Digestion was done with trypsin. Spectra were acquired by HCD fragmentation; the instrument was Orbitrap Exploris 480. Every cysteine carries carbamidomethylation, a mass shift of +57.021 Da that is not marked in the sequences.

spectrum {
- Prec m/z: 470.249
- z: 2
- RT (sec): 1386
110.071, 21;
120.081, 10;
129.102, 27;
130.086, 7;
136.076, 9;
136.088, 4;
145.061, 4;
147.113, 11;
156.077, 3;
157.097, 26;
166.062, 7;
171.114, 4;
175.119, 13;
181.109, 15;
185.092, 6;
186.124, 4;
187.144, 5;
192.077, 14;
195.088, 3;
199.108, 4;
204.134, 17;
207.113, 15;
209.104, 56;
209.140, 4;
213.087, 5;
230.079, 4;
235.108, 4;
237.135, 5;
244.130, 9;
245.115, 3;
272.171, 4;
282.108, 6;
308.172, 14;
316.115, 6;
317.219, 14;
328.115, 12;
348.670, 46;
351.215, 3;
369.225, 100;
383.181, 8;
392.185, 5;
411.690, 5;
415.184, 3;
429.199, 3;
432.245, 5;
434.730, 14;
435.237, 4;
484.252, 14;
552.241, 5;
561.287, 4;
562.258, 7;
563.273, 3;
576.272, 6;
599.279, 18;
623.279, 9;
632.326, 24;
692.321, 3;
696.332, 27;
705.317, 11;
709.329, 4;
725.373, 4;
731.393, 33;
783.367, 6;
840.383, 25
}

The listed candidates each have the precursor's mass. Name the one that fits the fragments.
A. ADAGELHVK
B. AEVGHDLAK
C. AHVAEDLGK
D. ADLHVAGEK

C, which is AHVAEDLGK. Totals of matched b and y ions: 2 for A, 2 for B, 11 for C and 2 for D.

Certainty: near certain
Annotation: 209.104 = b2+, 731.393 = y7+, 129.102 = y1-H2O+, 632.326 = y6+, 110.071 = H immonium, 204.134 = y2+, 181.109 = a2+, 434.730 = y8++, 317.219 = y3+, 308.172 = b3+, 147.113 = y1+, 623.279 = b6+, 130.086 = y1-NH3+, 316.115 = int(AED), 432.245 = y4+, 186.124 = y2-H2O+, 561.287 = y5+, 415.184 = int(VAED), 429.199 = int(AEDL)